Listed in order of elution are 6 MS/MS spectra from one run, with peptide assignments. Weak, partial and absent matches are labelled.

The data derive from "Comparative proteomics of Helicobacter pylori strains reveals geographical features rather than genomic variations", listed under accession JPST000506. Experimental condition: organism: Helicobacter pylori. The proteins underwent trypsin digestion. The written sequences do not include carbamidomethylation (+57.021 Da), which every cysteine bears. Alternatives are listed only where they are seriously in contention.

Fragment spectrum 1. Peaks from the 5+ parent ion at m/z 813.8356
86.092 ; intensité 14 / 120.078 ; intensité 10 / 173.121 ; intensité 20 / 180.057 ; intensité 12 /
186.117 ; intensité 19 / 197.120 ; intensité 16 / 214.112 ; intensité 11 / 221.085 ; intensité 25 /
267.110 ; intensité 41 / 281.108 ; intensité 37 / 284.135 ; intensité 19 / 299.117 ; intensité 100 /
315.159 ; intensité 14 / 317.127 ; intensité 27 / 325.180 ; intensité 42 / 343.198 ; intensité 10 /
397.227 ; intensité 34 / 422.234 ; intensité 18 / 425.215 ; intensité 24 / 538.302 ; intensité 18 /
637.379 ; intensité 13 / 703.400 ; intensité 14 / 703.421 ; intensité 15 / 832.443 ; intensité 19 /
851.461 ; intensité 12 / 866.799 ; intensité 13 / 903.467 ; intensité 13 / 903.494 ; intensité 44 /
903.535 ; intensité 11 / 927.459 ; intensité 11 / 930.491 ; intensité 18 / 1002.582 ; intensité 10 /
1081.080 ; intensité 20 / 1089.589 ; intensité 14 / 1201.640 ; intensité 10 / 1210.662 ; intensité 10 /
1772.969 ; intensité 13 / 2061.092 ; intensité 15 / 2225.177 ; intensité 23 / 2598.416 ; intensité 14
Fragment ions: no assignments
Sequence: unidentified

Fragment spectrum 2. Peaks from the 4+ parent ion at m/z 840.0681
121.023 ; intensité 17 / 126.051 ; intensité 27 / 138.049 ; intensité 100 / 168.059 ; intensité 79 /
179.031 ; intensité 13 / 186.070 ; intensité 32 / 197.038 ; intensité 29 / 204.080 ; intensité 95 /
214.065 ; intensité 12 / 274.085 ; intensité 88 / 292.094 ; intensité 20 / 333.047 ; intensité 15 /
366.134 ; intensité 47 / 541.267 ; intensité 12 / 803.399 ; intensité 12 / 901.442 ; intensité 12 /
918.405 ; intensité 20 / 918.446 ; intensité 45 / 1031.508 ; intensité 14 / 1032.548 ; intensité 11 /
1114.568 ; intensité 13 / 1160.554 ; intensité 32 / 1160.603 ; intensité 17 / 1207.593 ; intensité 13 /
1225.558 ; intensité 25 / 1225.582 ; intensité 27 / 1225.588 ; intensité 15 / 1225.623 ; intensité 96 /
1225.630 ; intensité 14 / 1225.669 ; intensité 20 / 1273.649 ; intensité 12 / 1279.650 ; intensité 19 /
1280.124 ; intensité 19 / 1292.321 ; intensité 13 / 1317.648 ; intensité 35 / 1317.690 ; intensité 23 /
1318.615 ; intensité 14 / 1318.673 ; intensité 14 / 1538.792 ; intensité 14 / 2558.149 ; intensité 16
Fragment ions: no assignments
Sequence: not identified

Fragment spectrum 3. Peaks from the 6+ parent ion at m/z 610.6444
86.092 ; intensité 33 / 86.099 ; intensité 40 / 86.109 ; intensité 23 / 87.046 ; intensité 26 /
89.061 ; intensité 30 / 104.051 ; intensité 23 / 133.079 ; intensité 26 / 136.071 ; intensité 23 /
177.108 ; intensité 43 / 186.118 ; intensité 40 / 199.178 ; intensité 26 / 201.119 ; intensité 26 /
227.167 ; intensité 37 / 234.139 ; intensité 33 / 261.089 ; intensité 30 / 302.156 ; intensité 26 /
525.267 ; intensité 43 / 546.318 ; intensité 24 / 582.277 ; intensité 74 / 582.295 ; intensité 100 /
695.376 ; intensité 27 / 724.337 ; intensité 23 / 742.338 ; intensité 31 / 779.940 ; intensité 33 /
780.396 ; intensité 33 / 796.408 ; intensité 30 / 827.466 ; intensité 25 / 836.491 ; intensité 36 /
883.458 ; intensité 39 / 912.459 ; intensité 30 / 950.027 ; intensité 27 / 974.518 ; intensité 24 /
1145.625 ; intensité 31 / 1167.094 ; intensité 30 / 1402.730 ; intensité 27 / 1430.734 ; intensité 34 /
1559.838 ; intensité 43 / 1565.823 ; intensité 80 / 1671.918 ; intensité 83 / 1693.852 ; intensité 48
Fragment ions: no assignments
Sequence: no reliable match

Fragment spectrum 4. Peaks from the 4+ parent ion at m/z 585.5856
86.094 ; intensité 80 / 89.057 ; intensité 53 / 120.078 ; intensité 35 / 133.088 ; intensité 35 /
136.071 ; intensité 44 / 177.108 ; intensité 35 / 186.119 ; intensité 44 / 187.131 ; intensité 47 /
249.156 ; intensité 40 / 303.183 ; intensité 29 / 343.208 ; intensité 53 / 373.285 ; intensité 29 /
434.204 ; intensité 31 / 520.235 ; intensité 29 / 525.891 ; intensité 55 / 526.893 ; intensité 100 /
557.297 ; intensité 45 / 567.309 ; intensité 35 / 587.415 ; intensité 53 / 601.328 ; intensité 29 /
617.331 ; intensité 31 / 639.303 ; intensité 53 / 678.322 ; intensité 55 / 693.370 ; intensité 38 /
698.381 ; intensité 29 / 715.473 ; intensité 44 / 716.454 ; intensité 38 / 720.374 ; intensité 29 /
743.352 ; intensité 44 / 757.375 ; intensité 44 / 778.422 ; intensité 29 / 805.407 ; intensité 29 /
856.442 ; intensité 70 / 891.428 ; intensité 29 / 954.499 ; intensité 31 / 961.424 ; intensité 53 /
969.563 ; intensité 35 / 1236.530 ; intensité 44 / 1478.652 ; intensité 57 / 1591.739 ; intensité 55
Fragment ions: no assignments
Sequence: unidentified

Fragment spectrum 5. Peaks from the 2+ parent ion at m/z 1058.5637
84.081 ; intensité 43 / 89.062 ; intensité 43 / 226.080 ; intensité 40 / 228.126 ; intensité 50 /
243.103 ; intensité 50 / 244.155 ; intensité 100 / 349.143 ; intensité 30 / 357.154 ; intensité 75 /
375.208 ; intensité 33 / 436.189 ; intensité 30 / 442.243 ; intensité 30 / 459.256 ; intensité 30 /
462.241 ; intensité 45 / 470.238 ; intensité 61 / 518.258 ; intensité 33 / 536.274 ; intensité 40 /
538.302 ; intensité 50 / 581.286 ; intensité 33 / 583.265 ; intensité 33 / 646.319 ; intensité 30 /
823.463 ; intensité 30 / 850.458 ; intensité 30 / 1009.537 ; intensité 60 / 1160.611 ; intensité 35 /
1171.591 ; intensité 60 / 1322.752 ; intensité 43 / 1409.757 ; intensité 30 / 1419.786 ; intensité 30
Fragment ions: no assignments
Sequence: no reliable match

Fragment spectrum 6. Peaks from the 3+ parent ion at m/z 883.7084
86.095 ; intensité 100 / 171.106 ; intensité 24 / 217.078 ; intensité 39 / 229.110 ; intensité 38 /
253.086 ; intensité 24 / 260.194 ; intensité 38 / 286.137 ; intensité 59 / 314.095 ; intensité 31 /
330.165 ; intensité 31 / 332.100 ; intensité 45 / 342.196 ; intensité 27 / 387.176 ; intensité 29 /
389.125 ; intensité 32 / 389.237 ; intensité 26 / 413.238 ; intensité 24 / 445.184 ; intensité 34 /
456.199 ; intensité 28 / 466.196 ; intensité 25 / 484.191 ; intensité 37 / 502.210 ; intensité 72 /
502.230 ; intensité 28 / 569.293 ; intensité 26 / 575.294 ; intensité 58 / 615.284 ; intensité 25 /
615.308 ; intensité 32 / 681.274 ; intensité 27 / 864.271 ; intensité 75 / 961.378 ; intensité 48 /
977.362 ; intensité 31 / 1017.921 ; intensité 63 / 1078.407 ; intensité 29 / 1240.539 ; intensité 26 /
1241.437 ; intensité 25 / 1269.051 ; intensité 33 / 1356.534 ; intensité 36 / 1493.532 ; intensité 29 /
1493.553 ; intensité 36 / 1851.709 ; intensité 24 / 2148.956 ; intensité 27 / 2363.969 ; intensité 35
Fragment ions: {"2363.969": "y20", "171.106": "b2 +GL", "286.137": "b3 +D", "387.176": "b4 +T", "86.095": "imm L/I"}
Sequence: GLDTAVDMEDFFDEVLDDEAM(+15.99)QK - weak, 45% or GLDTAVDM(+15.99)EDFFDEVLDDEAMQK - very weak, 10%
The doubt is over which residue is modified.